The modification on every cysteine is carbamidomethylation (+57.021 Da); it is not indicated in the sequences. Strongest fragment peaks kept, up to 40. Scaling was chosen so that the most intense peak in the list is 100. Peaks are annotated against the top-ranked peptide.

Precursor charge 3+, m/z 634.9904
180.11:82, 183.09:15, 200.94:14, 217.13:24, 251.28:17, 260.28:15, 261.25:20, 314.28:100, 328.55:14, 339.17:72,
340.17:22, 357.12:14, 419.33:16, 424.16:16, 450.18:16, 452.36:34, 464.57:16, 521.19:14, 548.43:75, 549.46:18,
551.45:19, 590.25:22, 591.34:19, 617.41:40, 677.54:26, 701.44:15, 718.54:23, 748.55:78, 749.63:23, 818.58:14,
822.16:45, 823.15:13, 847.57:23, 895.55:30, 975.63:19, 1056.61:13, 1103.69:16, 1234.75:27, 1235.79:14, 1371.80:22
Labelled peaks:
261.25,b2
339.17,y5 2+
419.33,b4
548.43,y4
549.46,y4 isotope
617.41,y10 2+
677.54,y5
748.55,y6
749.63,y6 isotope
822.16,y14 2+
847.57,y7
895.55,y15 2+
975.63,y8
1056.61,b9
1103.69,y9
1234.75,y10
1235.79,y10 isotope
1371.80,y11
Hits:
1. IM[Oxidation]SAIHMQQVAEPYIR (confident)
Modified residues: oxidation on M2
Calculated mass: 1901.9492 Da
Mass error: +0.1 ppm
Intensity explained: 52%
Backbone bonds with an ion: 11 of 15
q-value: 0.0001
From protein: Uridylate kinase (pyrH, Q9RU81)
Protein positions: 105-120
Protein's organism: Deinococcus radiodurans
Order not shown by the fragments: S3-A4, P13-R16

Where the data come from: The digest was prepared with trypsin. The fragments were produced by HCD. Fragments were measured at unit resolution, so match them within 0.5 m/z.